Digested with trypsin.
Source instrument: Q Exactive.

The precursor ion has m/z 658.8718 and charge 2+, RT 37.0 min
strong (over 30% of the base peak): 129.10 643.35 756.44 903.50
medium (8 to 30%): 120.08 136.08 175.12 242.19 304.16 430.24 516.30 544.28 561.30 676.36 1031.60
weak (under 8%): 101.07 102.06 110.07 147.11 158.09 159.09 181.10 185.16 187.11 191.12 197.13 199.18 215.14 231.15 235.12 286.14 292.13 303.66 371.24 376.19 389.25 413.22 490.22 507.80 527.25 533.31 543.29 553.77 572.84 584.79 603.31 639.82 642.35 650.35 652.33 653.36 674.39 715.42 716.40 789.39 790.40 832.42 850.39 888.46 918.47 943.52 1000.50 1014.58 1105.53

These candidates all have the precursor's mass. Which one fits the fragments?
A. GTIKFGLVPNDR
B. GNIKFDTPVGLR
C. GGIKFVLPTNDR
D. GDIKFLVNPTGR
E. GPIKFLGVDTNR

It's D: GDIKFLVNPTGR.

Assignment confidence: 99%
Fragment matches:
- 175.12: y1
- 430.24: y4
- 544.28: y5
- 643.35: y6
- 756.44: y7
- 903.50: y8
- 1031.60: y9
- 516.30: y9^2
- 572.84: y10^2
- 286.14: b3
- 561.30: b5
- 674.39: b6
- 158.09: y1-NH3
- 413.22: y4-NH3
- 527.25: y5-NH3
- 1014.58: y9-NH3
- 507.80: y9-NH3^2
- 533.31: a5
- 650.35: prec-NH3^2
- 242.19: int(IK)
- 389.25: int(IKF)
- 120.08: immonium F